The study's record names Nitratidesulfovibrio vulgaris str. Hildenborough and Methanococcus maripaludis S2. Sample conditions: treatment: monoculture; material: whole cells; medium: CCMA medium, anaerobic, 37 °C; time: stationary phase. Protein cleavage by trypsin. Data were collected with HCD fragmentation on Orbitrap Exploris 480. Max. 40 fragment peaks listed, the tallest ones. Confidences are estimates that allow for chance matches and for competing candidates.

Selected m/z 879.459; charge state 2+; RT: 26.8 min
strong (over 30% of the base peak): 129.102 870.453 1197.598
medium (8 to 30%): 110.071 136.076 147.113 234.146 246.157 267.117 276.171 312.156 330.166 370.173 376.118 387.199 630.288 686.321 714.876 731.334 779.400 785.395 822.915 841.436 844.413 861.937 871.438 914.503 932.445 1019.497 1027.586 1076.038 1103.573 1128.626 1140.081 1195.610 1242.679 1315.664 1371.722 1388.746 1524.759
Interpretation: ISEISLRDLTNEH(+15.99)SK
P(correct): 90%
Mods: oxidation on H13
Formula: C73H124N22O28
Calculated mass: 1756.8955 Da
Explained intensity: 65%
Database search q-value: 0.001
From protein: Small ribosomal subunit protein eS1 (rps3ae, Q6LZG0)
Taxon: Methanococcus maripaludis
Observed mass: 1756.903 Da
Fragment annotation: y1+ 147.11, y2+ 234.15, y3+ 387.20, y5+ 630.29, y6+ 731.33, y7+ 844.41, y11+ 1315.66, y12++ 714.88, y13++ 779.40, y14++ 822.92, b3+ 330.17, b8+ 914.50, b9+ 1027.59, b10+ 1128.63, b11+ 1242.68, b12+ 1371.72, b13+ 1524.76, y1-H2O+ 129.10, y3-NH3+ 370.17, b3-H2O+ 312.16, prec-H2O++ 870.45, Imm-H 110.07